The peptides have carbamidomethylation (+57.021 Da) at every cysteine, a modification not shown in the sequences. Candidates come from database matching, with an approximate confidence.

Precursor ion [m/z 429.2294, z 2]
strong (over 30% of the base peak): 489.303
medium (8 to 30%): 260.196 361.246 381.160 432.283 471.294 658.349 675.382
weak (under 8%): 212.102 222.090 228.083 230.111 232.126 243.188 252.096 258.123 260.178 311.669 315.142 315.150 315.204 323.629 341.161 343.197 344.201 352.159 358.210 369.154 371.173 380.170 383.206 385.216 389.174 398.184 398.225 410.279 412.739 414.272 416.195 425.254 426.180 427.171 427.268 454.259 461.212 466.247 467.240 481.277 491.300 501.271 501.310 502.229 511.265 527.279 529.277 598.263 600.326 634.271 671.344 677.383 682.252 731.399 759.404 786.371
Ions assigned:
260.196 → y2
600.326 → y6
258.123 → b2
315.142 → b3
598.263 → b6
Best candidate: WAGPDALK (fair)

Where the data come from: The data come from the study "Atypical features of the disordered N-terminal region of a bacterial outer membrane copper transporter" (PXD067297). The sample under study is from Caulobacter vibrioides NA1000. Sample details: strain: NA1000; medium: PYE. Peptides were produced with trypsin as the protease. Instrument | timsTOF Pro.